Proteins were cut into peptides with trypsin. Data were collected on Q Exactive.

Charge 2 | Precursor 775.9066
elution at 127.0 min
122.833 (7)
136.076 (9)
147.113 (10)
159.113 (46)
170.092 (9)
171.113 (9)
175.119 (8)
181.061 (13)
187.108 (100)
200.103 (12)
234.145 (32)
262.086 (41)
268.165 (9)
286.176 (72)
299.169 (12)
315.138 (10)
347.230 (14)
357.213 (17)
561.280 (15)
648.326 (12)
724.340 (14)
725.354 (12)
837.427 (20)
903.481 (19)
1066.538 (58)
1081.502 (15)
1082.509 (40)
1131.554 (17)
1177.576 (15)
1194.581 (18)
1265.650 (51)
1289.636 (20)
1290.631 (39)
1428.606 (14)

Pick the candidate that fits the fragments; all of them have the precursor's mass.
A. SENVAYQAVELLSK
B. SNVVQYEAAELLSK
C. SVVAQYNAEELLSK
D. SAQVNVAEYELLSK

C

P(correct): 0.99
Peak assignments:
m/z 147.113: y_1
m/z 234.145: y_2
m/z 347.230: y_3
m/z 903.481: y_8
m/z 1066.538: y_9
m/z 1194.581: y_10
m/z 1265.650: y_11
m/z 187.108: b_2
m/z 286.176: b_3
m/z 357.213: b_4
m/z 648.326: b_6
m/z 1177.576: y_10-NH3
m/z 268.165: b_3-H2O
m/z 159.113: a_2
m/z 171.113: int VA
m/z 200.103: int AQ
m/z 299.169: int VAQ
m/z 136.076: imm. Y